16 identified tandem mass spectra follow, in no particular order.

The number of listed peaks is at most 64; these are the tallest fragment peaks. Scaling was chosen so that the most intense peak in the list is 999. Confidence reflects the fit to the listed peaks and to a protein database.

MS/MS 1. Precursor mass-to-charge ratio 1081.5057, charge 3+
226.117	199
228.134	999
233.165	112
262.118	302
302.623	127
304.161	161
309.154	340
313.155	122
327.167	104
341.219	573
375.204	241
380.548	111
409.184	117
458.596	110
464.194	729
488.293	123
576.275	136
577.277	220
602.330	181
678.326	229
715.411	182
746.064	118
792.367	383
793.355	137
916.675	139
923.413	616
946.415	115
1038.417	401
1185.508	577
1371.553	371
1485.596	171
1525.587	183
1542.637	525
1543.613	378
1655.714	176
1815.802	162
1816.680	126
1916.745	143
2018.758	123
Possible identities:
- NIIFNITPSPGATTC(cam)LGNGEFDMNTIC(cam)ER [near certain]
Assignments:
304.161 → y2 +ER
464.194 → y3 +C(cam)
577.277 → y4 +I
678.326 → y5 +T
792.367 → y6 +N
923.413 → y7 +M
1038.417 → y8 +D
1185.508 → y9 +F
1371.553 → y11 +GE
1485.596 → y12 +N
1542.637 → y13 +G
1655.714 → y14 +L
228.134 → b2 +NI
341.219 → b3 +I
488.293 → b4 +F
602.330 → b5 +N
715.411 → b6 +I
1525.587 → y13-NH3
226.117 → int(PGA)
262.118 → int(FN)
327.167 → int(PGAT)
375.204 → int(IFN)

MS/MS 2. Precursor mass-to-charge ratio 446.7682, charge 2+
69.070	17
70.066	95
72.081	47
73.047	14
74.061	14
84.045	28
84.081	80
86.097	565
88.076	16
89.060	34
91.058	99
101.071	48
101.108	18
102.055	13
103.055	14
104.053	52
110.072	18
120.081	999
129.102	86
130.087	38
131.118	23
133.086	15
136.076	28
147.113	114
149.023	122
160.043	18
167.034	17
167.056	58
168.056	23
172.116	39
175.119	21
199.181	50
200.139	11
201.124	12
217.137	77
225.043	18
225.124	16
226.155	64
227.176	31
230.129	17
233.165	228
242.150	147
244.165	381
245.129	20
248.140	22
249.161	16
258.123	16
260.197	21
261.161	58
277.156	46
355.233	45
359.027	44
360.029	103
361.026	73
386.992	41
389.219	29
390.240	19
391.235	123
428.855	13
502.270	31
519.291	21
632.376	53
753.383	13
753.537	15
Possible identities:
- FLIQFPK [near certain]
Assignments:
147.113 → y1 +K
244.165 → y2 +P
391.235 → y3 +F
519.291 → y4 +Q
632.376 → y5 +I
261.161 → b2 +FL
129.102 → y1-H2O
130.087 → y1-NH3
226.155 → y2-H2O
502.270 → y4-NH3
233.165 → a2
199.181 → int(LI-CO)
227.176 → int(LI)
242.150 → int(IQ)
245.129 → int(FP)
355.233 → int(LIQ)
389.219 → int(IQF)
70.066 → imm(P)
84.045 → imm(Q-NH3)
84.081 → imm(K-NH3)
86.097 → imm(L/I)
101.071 → imm(Q)
101.108 → imm(K)
120.081 → imm(F)

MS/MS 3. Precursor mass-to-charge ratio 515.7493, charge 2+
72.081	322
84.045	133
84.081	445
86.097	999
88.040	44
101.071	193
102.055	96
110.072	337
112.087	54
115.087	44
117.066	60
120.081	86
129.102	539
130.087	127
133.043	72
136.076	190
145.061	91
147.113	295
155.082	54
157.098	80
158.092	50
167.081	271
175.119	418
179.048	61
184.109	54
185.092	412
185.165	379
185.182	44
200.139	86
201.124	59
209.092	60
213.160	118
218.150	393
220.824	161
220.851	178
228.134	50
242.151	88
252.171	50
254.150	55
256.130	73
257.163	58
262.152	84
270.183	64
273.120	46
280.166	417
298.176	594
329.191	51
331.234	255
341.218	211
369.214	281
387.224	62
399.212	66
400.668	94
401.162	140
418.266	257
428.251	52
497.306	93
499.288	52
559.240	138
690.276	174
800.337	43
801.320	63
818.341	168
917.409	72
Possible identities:
- IVQMC(cam)HSR [near certain]
Assignments:
175.119 → y1 +R
262.152 → y2 +S
399.212 → y3 +H
559.240 → y4 +C(cam)
690.276 → y5 +M
818.341 → y6 +Q
917.409 → y7 +V
213.160 → b2 +IV
341.218 → b3 +Q
158.092 → y1-NH3
800.337 → y6-H2O
801.320 → y6-NH3
400.668 → y6-H2O^2
401.162 → y6-NH3^2
185.165 → a2
72.081 → imm(V)
84.045 → imm(Q-NH3)
86.097 → imm(L/I)
101.071 → imm(Q)
110.072 → imm(H)
112.087 → imm(R-NH3)
133.043 → imm(C(cam))

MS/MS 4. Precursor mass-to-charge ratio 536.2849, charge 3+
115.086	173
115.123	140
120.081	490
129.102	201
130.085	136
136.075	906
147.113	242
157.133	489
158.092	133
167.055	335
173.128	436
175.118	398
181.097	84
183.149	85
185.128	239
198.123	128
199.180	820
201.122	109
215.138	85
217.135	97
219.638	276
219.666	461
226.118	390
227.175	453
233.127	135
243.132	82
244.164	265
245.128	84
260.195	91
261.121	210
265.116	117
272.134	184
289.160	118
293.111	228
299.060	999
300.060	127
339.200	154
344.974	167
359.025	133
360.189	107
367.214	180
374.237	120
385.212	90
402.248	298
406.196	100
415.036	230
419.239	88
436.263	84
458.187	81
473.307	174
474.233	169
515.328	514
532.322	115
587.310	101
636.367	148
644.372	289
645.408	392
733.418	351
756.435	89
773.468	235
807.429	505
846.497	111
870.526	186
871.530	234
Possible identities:
- ALEATNSLYEIINR [near certain]
Assignments:
175.118 → y1 +R
289.160 → y2 +N
402.248 → y3 +I
515.328 → y4 +I
644.372 → y5 +E
807.429 → y6 +Y
185.128 → b2 +AL
385.212 → b4 +EA
158.092 → y1-NH3
272.134 → y2-NH3
157.133 → a2
406.196 → int(LYE)
136.075 → imm(Y)

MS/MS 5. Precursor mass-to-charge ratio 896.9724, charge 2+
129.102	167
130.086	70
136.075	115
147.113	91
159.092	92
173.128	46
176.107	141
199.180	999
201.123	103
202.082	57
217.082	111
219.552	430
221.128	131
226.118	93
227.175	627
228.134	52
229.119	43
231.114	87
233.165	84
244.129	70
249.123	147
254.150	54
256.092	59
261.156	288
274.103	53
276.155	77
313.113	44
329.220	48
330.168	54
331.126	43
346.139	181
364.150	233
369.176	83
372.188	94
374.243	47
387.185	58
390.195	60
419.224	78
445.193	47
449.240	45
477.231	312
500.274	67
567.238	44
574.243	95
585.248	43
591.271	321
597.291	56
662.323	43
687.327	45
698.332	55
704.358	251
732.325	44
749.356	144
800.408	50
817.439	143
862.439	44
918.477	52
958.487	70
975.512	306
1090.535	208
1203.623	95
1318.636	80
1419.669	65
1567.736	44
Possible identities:
- IIFTDLDGTLLNSENK [near certain]
Assignments:
147.113 → y1 +K
261.156 → y2 +N
390.195 → y3 +E
477.231 → y4 +S
591.271 → y5 +N
704.358 → y6 +L
817.439 → y7 +L
918.477 → y8 +T
975.512 → y9 +G
1090.535 → y10 +D
1203.623 → y11 +L
1318.636 → y12 +D
1419.669 → y13 +T
227.175 → b2 +II
374.243 → b3 +F
129.102 → y1-H2O
130.086 → y1-NH3
244.129 → y2-NH3
372.188 → y3-H2O
574.243 → y5-NH3
687.327 → y6-NH3
800.408 → b7-H2O
958.487 → b9-H2O
199.180 → a2
201.123 → int(DL-CO)
202.082 → int(NS)
217.082 → int(TD)
221.128 → int(FT-CO)
228.134 → int(LN)
229.119 → int(DL)
231.114 → int(FT-H2O)
249.123 → int(FT)
256.092 → int(DGT-H2O)
274.103 → int(DGT)
313.113 → int(NSE-H2O)
330.168 → int(TDL)
331.126 → int(NSE)
346.139 → int(FTD-H2O)
364.150 → int(FTD)
387.185 → int(LDGT)
445.193 → int(TDLD)

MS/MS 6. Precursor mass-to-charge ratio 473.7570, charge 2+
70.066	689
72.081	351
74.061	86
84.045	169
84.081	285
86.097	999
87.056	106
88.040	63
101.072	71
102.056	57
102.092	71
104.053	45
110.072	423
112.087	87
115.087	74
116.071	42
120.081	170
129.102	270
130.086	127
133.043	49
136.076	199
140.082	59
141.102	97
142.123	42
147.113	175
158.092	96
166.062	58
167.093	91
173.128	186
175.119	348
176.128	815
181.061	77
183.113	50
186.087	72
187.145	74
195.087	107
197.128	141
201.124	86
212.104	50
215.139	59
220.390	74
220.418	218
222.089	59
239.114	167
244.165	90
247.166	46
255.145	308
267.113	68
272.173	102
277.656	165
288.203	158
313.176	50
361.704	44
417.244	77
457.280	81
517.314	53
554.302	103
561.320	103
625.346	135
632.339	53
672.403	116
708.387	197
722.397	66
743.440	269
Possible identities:
- (pyro)-QLPAHELR [near certain]
Assignments:
175.119 → y1 +R
288.203 → y2 +L
417.244 → y3 +E
554.302 → y4 +H
277.656 → y4^2
625.346 → y5 +A
313.176 → y5^2
722.397 → y6 +P
361.704 → y6^2
158.092 → y1-NH3
84.045 → a1
197.128 → a2
70.066 → imm(P)
86.097 → imm(L/I)
101.072 → imm(Q)
102.056 → imm(E)
110.072 → imm(H)
112.087 → imm(R-NH3)

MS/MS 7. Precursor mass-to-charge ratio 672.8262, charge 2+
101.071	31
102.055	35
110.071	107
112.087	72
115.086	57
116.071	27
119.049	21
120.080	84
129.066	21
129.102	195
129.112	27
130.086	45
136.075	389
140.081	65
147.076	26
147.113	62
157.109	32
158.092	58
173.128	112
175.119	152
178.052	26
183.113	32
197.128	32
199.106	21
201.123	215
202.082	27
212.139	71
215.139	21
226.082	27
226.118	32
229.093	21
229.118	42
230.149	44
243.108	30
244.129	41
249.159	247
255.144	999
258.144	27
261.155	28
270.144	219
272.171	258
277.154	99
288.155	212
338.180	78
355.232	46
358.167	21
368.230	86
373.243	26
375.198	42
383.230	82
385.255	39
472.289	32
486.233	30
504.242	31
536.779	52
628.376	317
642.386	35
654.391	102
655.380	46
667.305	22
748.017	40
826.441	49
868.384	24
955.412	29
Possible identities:
- LYLSNSYENNK [near certain]
Assignments:
147.113 → y1 +K
261.155 → y2 +N
375.198 → y3 +N
504.242 → y4 +E
667.305 → y5 +Y
868.384 → y7 +NS
955.412 → y8 +S
277.154 → b2 +LY
129.102 → y1-H2O
130.086 → y1-NH3
244.129 → y2-NH3
486.233 → y4-H2O
249.159 → a2
102.055 → imm(E)
136.075 → imm(Y)

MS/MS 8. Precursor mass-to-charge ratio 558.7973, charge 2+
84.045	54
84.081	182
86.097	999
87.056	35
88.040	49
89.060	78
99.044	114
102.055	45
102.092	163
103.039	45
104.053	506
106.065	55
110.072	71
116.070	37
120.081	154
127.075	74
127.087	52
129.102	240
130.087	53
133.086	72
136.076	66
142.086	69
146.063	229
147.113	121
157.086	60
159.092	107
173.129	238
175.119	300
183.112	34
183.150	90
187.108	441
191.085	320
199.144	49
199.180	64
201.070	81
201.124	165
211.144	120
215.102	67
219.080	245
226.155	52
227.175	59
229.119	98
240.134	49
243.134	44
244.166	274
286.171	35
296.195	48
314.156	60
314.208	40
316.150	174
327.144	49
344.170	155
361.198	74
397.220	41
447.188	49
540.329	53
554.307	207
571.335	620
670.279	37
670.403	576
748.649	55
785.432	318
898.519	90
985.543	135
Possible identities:
- MSIDVPLWR [near certain]
Assignments:
175.119 → y1 +R
361.198 → y2 +W
571.335 → y4 +PL
286.171 → y4^2
670.403 → y5 +V
785.432 → y6 +D
898.519 → y7 +I
985.543 → y8 +S
219.080 → b2 +MS
447.188 → b4 +ID
344.170 → y2-NH3
554.307 → y4-NH3
201.070 → b2-H2O
314.156 → b3-H2O
191.085 → a2
173.129 → int(SI-CO)
183.112 → int(SI-H2O)
183.150 → int(PL-CO)
187.108 → int(DV-CO)
201.124 → int(SI)
211.144 → int(PL)
215.102 → int(DV)
229.119 → int(ID)
316.150 → int(SID)
86.097 → imm(L/I)
88.040 → imm(D)
104.053 → imm(M)
159.092 → imm(W)

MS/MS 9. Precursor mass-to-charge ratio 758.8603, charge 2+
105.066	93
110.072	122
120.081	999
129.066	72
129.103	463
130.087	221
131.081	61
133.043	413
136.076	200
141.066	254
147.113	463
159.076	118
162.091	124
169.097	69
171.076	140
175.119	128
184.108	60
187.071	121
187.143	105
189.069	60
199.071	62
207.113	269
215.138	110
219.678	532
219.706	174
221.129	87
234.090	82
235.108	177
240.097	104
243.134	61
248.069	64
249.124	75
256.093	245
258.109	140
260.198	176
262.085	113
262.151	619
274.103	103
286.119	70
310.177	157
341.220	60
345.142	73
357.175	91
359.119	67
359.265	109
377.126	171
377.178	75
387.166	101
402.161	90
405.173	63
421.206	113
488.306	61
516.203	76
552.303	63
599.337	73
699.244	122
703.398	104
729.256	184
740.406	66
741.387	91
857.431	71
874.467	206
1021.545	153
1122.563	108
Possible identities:
- FSC(cam)TFNGSQEVLK [near certain]
Assignments:
147.113 → y1 +K
260.198 → y2 +L
359.265 → y3 +V
488.306 → y4 +E
703.398 → y6 +SQ
874.467 → y8 +NG
235.108 → b2 +FS
129.103 → y1-H2O
130.087 → y1-NH3
599.337 → y5-NH3
857.431 → y8-NH3
377.126 → b3-H2O
207.113 → a2
345.142 → int(SQE)
357.175 → int(QEV)
387.166 → int(NGSQ)
402.161 → int(GSQE)
120.081 → imm(F)
133.043 → imm(C(cam))

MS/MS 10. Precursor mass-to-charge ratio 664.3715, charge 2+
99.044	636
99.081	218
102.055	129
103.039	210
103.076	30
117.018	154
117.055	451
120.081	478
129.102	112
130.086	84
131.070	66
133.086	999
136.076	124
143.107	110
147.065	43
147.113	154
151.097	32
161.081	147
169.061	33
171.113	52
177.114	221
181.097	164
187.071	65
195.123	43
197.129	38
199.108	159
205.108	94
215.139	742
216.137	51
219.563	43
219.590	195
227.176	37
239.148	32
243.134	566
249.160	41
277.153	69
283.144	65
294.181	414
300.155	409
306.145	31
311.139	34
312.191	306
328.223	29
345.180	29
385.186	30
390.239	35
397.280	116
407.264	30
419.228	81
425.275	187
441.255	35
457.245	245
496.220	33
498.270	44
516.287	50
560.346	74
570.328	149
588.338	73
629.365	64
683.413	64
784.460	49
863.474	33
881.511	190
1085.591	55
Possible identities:
- IEGFPTLLYFK [near certain]
Assignments:
147.113 → y1 +K
294.181 → y2 +F
457.245 → y3 +Y
570.328 → y4 +L
683.413 → y5 +L
784.460 → y6 +T
881.511 → y7 +P
441.255 → y7^2
243.134 → b2 +IE
300.155 → b3 +G
129.102 → y1-H2O
130.086 → y1-NH3
277.153 → y2-NH3
215.139 → a2
312.191 → int(PTL)
328.223 → int(TLL)
390.239 → int(LLY)
425.275 → int(PTLL)
588.338 → int(PTLLY)
102.055 → imm(E)
120.081 → imm(F)
136.076 → imm(Y)

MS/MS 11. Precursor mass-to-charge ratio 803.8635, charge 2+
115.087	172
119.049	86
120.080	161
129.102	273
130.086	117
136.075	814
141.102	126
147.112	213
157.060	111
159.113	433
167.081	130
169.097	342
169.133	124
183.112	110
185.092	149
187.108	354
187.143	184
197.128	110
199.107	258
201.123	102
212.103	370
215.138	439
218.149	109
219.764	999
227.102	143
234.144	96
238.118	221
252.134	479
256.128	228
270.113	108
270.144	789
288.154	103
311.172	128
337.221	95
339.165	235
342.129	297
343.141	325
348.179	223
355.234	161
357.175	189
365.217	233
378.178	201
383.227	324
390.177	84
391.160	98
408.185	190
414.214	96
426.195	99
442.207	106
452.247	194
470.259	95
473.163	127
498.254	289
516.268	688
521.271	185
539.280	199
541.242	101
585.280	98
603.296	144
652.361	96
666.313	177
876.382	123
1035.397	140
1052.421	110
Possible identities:
- VPNMIQDDNTMNSK [very likely]
Assignments:
147.112 → y1 +K
234.144 → y2 +S
1052.421 → y9
197.128 → b2 +VP
311.172 → b3 +N
442.207 → b4 +M
129.102 → y1-H2O
130.086 → y1-NH3
1035.397 → y9-NH3
169.133 → a2
414.214 → a4

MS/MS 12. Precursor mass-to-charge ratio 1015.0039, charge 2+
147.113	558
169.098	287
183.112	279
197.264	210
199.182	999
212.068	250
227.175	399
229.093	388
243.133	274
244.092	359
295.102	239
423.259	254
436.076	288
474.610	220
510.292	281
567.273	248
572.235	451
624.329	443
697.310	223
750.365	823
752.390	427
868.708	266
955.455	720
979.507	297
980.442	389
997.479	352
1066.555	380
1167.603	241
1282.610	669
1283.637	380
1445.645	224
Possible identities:
- ILENNYDTSNIQNSYIK [very likely]
Assignments:
147.113 → y1 +K
423.259 → y3 +YI
510.292 → y4 +S
624.329 → y5 +N
752.390 → y6 +Q
979.507 → y8 +NI
1066.555 → y9 +S
1167.603 → y10 +T
1282.610 → y11 +D
227.175 → b2 +IL
567.273 → b5-NH3
199.182 → a2
229.093 → int(NN)
243.133 → int(LE)
244.092 → int(EN)

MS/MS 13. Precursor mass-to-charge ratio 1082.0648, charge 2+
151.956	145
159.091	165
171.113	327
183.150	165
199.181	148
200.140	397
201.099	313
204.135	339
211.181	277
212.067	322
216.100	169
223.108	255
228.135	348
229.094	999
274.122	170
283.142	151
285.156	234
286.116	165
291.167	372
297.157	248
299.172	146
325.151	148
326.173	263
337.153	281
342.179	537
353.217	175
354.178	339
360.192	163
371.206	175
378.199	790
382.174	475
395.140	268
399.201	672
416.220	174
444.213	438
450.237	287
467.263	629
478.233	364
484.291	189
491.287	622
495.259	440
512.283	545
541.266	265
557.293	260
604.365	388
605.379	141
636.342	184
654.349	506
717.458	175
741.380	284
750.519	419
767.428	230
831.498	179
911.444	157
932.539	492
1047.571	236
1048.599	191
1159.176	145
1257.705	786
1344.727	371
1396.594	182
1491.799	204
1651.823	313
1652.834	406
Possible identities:
- GINNIC(cam)FSPIDTNLLLSSGK [near certain]
Assignments:
204.135 → y2 +GK
291.167 → y3 +S
378.199 → y4 +S
491.287 → y5 +L
604.365 → y6 +L
717.458 → y7 +L
831.498 → y8 +N
932.539 → y9 +T
1047.571 → y10 +D
1257.705 → y12 +PI
1344.727 → y13 +S
1491.799 → y14 +F
1651.823 → y15 +C(cam)
171.113 → b2 +GI
285.156 → b3 +N
399.201 → b4 +N
512.283 → b5 +I
360.192 → y4-H2O
382.174 → b4-NH3
495.259 → b5-NH3
371.206 → a4
484.291 → a5
326.173 → int(PID)
342.179 → int(INN)
395.140 → int(C(cam)FS)
444.213 → int(IDTN)
541.266 → int(PIDTN)
654.349 → int(PIDTNL)
1652.834 → y15 13C

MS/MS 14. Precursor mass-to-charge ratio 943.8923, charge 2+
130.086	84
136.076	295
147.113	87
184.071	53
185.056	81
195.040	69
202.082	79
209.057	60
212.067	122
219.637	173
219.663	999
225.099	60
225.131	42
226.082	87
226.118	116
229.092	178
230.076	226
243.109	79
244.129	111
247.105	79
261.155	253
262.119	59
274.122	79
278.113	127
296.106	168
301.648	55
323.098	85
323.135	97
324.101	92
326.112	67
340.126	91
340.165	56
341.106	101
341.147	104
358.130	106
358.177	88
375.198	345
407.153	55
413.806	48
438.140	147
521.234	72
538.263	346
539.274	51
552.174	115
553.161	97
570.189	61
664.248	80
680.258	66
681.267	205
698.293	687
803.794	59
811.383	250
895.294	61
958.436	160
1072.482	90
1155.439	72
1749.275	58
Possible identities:
- DNQNDNNNFIC(cam)YNNK [near certain]
Assignments:
147.113 → y1 +K
261.155 → y2 +N
375.198 → y3 +N
538.263 → y4 +Y
698.293 → y5 +C(cam)
811.383 → y6 +I
958.436 → y7 +F
1072.482 → y8 +N
230.076 → b2 +DN
358.130 → b3 +Q
130.086 → y1-NH3
244.129 → y2-NH3
358.177 → y3-NH3
521.234 → y4-NH3
681.267 → y5-NH3
212.067 → b2-H2O
340.126 → b3-H2O
341.106 → b3-NH3
570.189 → b5-NH3
202.082 → a2
229.092 → int(NN)
243.109 → int(NQ)
262.119 → int(NF)
274.122 → int(IC(cam))
278.113 → int(YN)
296.106 → int(C(cam)Y-CO)
324.101 → int(C(cam)Y)
438.140 → int(C(cam)YN)
136.076 → imm(Y)

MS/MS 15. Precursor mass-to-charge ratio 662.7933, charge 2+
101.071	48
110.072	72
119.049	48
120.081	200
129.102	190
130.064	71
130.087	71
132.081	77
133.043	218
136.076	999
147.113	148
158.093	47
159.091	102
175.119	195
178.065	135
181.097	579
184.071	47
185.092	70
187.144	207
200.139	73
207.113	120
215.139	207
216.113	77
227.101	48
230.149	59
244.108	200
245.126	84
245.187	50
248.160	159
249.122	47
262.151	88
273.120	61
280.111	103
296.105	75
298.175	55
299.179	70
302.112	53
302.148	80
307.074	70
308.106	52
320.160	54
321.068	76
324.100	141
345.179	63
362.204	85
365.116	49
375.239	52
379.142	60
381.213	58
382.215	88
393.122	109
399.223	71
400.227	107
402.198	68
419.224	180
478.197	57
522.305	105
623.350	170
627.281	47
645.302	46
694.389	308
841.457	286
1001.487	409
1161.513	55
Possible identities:
- YC(cam)C(cam)FATFISR [near certain]
Assignments:
175.119 → y1 +R
262.151 → y2 +S
375.239 → y3 +I
522.305 → y4 +F
623.350 → y5 +T
694.389 → y6 +A
841.457 → y7 +F
1001.487 → y8 +C(cam)
1161.513 → y9 +C(cam)
324.100 → b2 +YC(cam)
158.093 → y1-NH3
245.126 → y2-NH3
296.105 → a2
302.148 → int(FAT-H2O)
320.160 → int(FAT)
379.142 → int(C(cam)FA)
120.081 → imm(F)
133.043 → imm(C(cam))
136.076 → imm(Y)

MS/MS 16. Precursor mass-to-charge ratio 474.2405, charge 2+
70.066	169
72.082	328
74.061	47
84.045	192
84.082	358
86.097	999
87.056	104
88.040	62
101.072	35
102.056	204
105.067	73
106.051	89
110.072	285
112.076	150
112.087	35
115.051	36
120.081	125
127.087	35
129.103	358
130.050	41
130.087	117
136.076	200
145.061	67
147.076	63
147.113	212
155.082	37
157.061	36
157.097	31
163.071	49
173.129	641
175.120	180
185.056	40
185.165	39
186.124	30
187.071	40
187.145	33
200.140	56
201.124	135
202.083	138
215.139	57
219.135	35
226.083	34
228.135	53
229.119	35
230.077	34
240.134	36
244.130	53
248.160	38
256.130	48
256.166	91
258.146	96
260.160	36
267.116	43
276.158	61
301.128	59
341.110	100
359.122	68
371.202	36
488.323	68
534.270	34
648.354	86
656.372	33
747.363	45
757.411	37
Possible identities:
- SLENDIEK [very likely]
Assignments:
147.113 → y1 +K
276.158 → y2 +E
747.363 → y6
201.124 → b2 +SL
129.103 → y1-H2O
130.087 → y1-NH3
258.146 → y2-H2O
173.129 → a2
341.110 → int(END-H2O)
359.122 → int(END)
84.045 → imm(E-H2O)
84.082 → imm(K-NH3)
86.097 → imm(L/I)
87.056 → imm(N)
88.040 → imm(D)
102.056 → imm(E)

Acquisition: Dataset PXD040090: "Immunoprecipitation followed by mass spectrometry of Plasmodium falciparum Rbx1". Source organism: Plasmodium falciparum 3D7. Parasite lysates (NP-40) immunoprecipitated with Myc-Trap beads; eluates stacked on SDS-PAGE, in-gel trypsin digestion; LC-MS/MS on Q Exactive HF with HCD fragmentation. Recorded for this sample: genotype: episomal PfRbx1-myc expression; treatment: Myc-Trap immunoprecipitation; extract: anti-Myc immunoprecipitate eluate. Digestion: trypsin. The fragmentation method was HCD, and the measurements were made on Q Exactive HF.